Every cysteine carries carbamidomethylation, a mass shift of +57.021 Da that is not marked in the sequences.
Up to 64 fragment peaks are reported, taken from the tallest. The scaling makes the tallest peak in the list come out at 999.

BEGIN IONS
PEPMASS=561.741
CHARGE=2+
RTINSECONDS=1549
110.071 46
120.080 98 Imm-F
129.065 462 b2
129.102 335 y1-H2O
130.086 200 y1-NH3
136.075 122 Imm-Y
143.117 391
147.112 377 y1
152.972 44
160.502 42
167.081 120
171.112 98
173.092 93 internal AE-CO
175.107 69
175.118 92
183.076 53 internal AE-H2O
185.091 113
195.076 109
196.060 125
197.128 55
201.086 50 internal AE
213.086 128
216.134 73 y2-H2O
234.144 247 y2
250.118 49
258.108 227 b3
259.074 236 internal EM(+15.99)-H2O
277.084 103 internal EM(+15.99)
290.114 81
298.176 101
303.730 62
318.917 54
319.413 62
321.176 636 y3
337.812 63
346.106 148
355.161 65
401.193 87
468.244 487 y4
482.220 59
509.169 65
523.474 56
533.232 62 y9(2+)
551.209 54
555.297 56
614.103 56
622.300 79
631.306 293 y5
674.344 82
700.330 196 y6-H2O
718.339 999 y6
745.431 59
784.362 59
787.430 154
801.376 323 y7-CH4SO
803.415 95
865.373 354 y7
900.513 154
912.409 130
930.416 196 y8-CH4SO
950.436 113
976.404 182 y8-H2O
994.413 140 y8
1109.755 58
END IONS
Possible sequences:
1. GAEM(+15.99)SYFSSK, 0.99
Modifications: oxidation on M4 | Molecular formula: C48H71N11O18S | Calculated mass: 1121.4699 Da | Share of listed intensity explained: 65% | Cleavages seen: 9 of 9 | Protein match: Dipeptidyl-peptidase (Fjoh_0416, A5FMW8) | Position in protein: 487-496 | Taxon: Flavobacterium johnsoniae | Neutral mass: 1121.467 Da | Order taken from the database: none

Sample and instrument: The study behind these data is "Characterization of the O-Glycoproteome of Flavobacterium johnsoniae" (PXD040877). Origin (species): Flavobacterium johnsoniae UW101. Recorded for this sample: strain: UW101; extract: SDS-PAGE gel bands, trypsin digest. The protease used was trypsin. Measured on Orbitrap Fusion Lumos.